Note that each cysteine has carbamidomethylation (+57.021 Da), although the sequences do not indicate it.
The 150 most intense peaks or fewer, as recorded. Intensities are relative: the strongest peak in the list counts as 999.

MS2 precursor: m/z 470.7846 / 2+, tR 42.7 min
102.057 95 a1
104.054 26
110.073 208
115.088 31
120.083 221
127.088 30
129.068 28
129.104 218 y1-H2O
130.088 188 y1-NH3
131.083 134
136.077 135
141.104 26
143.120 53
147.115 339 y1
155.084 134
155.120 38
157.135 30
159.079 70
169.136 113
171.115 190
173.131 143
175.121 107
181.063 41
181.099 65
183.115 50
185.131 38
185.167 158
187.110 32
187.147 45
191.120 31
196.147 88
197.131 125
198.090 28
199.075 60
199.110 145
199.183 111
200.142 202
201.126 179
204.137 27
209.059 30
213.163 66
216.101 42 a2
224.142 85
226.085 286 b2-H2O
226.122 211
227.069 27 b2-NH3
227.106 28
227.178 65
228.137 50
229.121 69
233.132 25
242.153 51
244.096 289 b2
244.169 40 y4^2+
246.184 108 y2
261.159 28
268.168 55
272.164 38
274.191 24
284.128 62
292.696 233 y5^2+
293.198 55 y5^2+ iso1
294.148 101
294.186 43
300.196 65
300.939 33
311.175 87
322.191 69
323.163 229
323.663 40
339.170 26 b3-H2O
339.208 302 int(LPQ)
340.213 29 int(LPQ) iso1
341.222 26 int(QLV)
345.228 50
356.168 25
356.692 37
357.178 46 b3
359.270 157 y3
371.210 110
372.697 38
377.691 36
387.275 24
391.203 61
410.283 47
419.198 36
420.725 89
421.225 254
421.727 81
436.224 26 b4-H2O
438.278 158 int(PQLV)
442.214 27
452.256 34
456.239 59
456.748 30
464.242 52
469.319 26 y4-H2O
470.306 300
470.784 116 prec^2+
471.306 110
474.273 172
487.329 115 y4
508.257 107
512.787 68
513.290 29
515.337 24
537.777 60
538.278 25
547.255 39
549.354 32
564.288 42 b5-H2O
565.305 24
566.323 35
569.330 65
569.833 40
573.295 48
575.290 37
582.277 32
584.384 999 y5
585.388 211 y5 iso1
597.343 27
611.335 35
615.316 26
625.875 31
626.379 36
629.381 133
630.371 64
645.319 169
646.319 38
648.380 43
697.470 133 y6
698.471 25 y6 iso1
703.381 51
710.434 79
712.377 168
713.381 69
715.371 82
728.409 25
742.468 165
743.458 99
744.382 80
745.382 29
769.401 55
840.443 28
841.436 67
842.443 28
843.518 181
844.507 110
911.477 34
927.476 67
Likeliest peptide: ENLPQLVK - 0.99
Mass error: +16.7 ppm
Matched intensity: 33%
Bond coverage: 6 of 7
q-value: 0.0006
Source protein: Mannosylglycerate hydrolase (mngB, A0AAW9K795)
Organism: Carnobacterium maltaromaticum
Observed mass: 939.555 Da
Order not fixed by the main ion series: E1-N2

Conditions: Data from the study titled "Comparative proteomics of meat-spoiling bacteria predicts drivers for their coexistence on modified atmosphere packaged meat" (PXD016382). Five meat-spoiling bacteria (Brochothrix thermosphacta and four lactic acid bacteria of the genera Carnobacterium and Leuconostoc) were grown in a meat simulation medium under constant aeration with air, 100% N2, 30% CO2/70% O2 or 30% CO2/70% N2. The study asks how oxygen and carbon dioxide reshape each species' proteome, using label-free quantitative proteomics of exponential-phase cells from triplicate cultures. Cleaved with trypsin. For these measurements the instrument was Q Exactive HF-X and fragmentation was done by HCD.